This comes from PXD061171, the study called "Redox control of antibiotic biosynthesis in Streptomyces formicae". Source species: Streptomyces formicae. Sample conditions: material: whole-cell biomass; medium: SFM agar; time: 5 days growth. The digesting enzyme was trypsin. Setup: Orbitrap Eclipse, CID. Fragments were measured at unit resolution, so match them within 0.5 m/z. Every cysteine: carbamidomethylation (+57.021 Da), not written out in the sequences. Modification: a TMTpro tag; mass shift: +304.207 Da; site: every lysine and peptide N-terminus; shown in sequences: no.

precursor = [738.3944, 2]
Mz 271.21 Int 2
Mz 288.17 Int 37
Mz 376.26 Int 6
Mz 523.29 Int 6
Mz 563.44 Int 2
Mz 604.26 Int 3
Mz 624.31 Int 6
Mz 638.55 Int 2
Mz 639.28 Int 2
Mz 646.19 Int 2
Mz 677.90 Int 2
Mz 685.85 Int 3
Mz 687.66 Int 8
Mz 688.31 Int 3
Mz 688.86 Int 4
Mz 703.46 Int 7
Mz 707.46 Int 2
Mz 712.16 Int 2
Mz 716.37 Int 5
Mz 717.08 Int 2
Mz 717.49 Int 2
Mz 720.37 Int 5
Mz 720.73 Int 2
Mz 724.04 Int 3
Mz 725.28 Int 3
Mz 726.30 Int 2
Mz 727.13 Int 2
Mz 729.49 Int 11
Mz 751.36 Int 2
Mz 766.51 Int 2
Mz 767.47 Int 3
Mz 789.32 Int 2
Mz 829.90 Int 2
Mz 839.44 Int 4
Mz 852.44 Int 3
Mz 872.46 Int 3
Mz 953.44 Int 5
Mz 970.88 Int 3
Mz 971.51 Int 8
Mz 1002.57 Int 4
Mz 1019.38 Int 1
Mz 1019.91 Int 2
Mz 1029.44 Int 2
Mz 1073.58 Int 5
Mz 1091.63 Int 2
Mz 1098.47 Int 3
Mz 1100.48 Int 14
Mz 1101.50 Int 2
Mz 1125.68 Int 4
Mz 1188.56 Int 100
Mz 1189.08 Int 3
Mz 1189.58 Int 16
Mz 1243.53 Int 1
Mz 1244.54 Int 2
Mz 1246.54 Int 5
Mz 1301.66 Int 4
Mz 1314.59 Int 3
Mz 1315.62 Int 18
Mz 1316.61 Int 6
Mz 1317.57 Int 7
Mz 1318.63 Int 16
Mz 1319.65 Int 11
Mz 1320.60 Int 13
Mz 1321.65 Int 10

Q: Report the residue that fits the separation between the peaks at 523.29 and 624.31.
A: The interval measures 101.02 and matches threonine (T), residue mass 101.05.

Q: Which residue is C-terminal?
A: R, that is, arginine.

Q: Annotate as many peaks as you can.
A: 288.17 is y2+ +LR | 852.44 is y8+ | 953.44 is y9+ +T | 1100.48 is y10+ +F | 376.26 is b1+ +A | 523.29 is b2+ +F | 624.31 is b3+ +T | 839.44 is b6+ +TGG | 1002.57 is b7+ +Y | 1073.58 is b8+ +A | 1188.56 is b9+ +D | 1301.66 is b10+ +L | 271.21 is y2-NH3+ | 707.46 is b4-H2O+ | 729.49 is prec-H2O++ | 1101.50 is y10+ iso1

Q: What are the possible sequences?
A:
1) AFTTGGYADLR | 99%